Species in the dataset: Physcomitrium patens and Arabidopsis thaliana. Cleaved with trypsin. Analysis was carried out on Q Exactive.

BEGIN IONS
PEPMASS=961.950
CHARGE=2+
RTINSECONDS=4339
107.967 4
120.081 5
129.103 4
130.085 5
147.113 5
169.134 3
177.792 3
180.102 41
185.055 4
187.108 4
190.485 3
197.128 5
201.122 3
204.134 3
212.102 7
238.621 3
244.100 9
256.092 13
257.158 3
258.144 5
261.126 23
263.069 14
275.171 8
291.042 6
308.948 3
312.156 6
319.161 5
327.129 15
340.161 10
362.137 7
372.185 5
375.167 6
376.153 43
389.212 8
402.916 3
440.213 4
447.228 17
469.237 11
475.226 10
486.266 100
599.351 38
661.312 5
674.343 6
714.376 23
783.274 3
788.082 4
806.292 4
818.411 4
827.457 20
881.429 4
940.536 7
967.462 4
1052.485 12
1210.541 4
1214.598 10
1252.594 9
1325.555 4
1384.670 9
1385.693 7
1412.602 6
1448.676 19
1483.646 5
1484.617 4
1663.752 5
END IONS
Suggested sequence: IM[Oxidation]DVSM[Oxidation]NC[Carbamidomethyl]ILDLPNQK
Est. probability: 99%
Mods: oxidation on M2, oxidation on M6 and carbamidomethylation on C8 | Formula: C79H135N21O28S3 | Bond coverage: 11 of 15 | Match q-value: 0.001 | Order not shown by the fragments: I1-M2, S5-C8
Annotated peaks: 129.103 [y1-H2O] | 130.085 [y1-NH3] | 147.113 [y1] | 187.108 [int VS] | 197.128 [b2-CH4SO] | 212.102 [int PN] | 257.158 [y2-H2O] | 258.144 [y2-NH3] | 261.126 [b2] | 263.069 [int M[Oxidation]D] | 275.171 [y2] | 312.156 [b3-CH4SO] | 340.161 [int PNQ] | 362.137 [int M[Oxidation]DV] | 372.185 [y3-NH3] | 376.153 [b3] | 389.212 [y3] | 440.213 [int DLPN] | 447.228 [a4] | 469.237 [y4-NH3] | 475.226 [b4] | 486.266 [y4] | 599.351 [y5] | 714.376 [y6] | 806.292 [b7-NH3] | 827.457 [y7] | 940.536 [y8] | 1448.676 [y12]